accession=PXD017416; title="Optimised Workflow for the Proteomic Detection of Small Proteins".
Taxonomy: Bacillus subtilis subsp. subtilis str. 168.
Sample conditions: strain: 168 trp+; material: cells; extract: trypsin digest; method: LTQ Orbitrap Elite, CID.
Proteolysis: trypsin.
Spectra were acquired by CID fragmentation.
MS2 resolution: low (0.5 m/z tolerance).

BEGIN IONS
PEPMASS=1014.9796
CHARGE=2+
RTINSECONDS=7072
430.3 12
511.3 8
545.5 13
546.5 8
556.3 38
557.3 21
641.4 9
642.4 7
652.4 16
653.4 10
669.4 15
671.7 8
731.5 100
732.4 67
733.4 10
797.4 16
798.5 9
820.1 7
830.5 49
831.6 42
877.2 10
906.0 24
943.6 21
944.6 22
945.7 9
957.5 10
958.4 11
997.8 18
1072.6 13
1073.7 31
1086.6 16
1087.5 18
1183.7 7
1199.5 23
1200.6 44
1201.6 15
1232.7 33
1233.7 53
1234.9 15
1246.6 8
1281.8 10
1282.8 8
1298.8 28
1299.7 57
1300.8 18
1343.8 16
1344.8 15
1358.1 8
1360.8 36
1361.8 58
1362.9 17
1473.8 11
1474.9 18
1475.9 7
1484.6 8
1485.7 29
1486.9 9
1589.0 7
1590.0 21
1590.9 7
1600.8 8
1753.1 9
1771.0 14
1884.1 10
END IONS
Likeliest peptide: (cam)-YGYDIQC(cam)EIVGEDGIIK
ID confidence: 70%
Runners-up: something else - 30%
Precursor neutral mass: 2027.945 Da
Fragment assignments:
mz,ion
430.3,y(4)
545.5,y(5)
556.3,b(4)
641.4,a(5)
652.4,b(5)-NH3
669.4,b(5)
731.5,y(7)
797.4,b(6)
798.5,b(6) 13C
830.5,y(8)
943.6,y(9)
957.5,b(7)
1072.6,y(10)
1086.6,b(8)
1199.5,b(9)
1232.7,y(11)
1298.8,b(10)
1343.8,y(12)-NH3
1344.8,y(12)-NH3 13C
1360.8,y(12)
1473.8,y(13)
1484.6,b(12)
1589.0,y(14)